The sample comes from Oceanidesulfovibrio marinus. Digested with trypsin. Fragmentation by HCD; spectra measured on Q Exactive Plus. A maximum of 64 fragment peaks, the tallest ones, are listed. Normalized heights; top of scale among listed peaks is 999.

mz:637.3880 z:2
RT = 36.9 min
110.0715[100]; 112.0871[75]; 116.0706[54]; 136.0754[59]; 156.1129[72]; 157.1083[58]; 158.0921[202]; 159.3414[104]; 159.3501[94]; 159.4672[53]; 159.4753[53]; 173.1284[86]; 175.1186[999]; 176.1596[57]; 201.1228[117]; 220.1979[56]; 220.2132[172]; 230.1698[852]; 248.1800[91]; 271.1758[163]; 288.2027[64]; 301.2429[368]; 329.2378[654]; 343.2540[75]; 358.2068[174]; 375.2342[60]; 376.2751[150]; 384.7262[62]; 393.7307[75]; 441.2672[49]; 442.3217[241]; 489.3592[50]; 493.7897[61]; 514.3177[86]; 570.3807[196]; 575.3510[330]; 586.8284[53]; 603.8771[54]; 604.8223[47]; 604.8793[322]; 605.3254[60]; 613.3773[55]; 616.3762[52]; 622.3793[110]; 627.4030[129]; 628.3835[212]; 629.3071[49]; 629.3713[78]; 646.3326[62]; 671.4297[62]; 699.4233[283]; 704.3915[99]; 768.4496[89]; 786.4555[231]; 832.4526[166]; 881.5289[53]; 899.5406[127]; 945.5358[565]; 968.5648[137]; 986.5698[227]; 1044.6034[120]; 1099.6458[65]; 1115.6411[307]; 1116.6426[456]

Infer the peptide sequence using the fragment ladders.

In neutral form, the 2+ precursor at m/z 637.3880 has a mass of 1272.761 Da.

Starting from water plus a proton (19.018), the y series reads from the C-terminus:
y1 175.1186: +156.1008 = R
y2 288.2027: +113.0841 = L/I
y3 375.2342: +87.0315 = S
y5 575.3510: +200.1168 = a gap that fits L/I + S, or T + V (order open)
y6 704.3915: +129.0405 = E
y7 832.4526: +128.0611 = Q
y8 945.5358: +113.0832 = L/I
Mass difference, last y ion to MH+: 328.23 = V with the terminal +229.16

The b ladder begins at 1.007 (a proton) and is read from the N-terminus:
b1 329.2378: +328.2305 = V with the terminal +229.16
b2 442.3217: +113.0839 = L/I
b3 570.3807: +128.0590 = Q
b4 699.4233: +129.0426 = E
b5 786.4555: +87.0322 = S
b6 899.5406: +113.0851 = L/I
b7 986.5698: +87.0292 = S
b8 1099.6458: +113.0760 = L/I
Between the last b ion and the whole peptide (MH+ - H2O): 156.11 = R

Result: [+229.1629]-VLQESLSLR, 1272.760 Da (calculated). Caveat: nothing in these steps tells L from I.

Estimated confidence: 0.99
Ions assigned: 112.0871 imm(R-NH3) | 157.1083 y1-H2O | 158.0921 y1-NH3 | 173.1284 internal SL-CO | 175.1186 y1 | 201.1228 internal SL | 230.1698 tag ion | 271.1758 y2-NH3 | 288.2027 y2 | 301.2429 a1 | 329.2378 b1 | 358.2068 y3-NH3 | 375.2342 y3 | 442.3217 b2 | 570.3807 b3 | 575.3510 y5 | 628.3835 prec-H2O 2+ | 671.4297 a4 | 699.4233 b4 | 704.3915 y6 | 768.4496 b5-H2O | 786.4555 b5 | 832.4526 y7 | 881.5289 b6-H2O | 899.5406 b6 | 945.5358 y8 | 968.5648 b7-H2O | 986.5698 b7 | 1099.6458 b8